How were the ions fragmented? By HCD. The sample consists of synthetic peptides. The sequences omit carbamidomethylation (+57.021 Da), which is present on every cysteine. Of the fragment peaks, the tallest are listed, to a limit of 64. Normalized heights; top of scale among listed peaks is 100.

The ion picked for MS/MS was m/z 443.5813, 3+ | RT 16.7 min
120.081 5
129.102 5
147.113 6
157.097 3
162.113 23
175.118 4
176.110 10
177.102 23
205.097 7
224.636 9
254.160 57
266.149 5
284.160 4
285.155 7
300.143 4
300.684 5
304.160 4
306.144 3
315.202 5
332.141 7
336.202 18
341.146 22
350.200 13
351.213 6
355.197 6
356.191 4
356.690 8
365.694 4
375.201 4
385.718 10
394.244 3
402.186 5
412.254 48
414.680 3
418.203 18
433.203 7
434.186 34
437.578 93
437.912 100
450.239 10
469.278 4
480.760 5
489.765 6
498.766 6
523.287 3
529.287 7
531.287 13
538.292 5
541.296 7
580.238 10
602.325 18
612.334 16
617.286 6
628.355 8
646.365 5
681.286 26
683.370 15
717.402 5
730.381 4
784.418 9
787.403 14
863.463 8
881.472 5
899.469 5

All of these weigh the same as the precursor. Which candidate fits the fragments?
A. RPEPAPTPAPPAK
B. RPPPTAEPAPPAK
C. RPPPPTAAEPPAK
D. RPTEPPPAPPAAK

Candidate C, RPPPPTAAEPPAK. Match counts for b and y ions: 6 for A, 12 for B, 16 for C and 3 for D.

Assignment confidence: 0.99
Peaks accounted for: 129.102 y1-H2O | 147.113 y1 | 176.110 b3²⁺ | 224.636 b4²⁺ | 254.160 b2 | 266.149 PPA internal | 315.202 y3 | 350.200 b7-H2O²⁺ | 351.213 b3 | 385.718 b8-H2O²⁺ | 394.244 y4-H2O | 412.254 y4 | 437.578 precursor-H2O³⁺ | 437.912 precursor-H2O³⁺ isotope | 450.239 b9-H2O²⁺ | 480.760 y10-H2O²⁺ | 489.765 y10²⁺ | 498.766 b10-H2O²⁺ | 523.287 y5-H2O | 529.287 y11-H2O²⁺ | 538.292 y11²⁺ | 541.296 y5 | 612.334 y6 | 628.355 b6-H2O | 646.365 b6 | 683.370 y7 | 717.402 b7 | 784.418 y8 | 863.463 y9-H2O | 881.472 y9 | 899.469 b9-H2O